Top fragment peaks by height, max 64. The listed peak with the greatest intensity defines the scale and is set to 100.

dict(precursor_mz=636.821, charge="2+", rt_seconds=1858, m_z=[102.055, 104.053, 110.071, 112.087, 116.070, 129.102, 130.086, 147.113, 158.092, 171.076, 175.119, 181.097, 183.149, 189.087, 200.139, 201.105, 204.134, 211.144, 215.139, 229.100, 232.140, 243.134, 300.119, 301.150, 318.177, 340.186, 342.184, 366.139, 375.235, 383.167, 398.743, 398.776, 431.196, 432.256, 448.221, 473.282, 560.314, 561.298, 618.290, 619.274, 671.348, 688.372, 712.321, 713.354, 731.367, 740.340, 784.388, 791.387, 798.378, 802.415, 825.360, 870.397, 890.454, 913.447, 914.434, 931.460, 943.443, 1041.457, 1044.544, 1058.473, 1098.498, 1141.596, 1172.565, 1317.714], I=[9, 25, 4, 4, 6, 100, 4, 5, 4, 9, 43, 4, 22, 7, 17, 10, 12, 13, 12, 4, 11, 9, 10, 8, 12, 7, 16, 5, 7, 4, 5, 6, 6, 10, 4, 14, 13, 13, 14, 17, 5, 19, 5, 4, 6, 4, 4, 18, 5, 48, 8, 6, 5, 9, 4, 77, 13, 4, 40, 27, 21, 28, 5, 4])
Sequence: MPLENQQTVGR
Assignment confidence: 99%
Modifications: none | Formula: C52H89N17O18S | Monoisotopic mass: 1271.6292 Da | Share of listed intensity explained: 51% | Bonds covered: 9 of 10 | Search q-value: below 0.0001 | Measured neutral mass: 1271.627 Da | Order taken from the database: T8-V9
Matched peaks:
ion	m/z
E immonium	102.055
M immonium	104.053
R-NH3 immonium	112.087
y1-NH3	158.092
y1	175.119
PL-CO internal	183.149
a2	201.105
PL internal	211.144
LE-CO internal	215.139
b2	229.100
y2	232.140
LE internal	243.134
PLE internal	340.186
b3	342.184
y4	432.256
y5	560.314
y6-NH3	671.348
y6	688.372
y7	802.415
y8-H2O	913.447
y8-NH3	914.434
y8	931.460
y9	1044.544
y10	1141.596

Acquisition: The sample under study is from Schistosoma mansoni. The sample: material: esophageal fragment; time: adult, 45 days after mouse infection. The digestion used trypsin.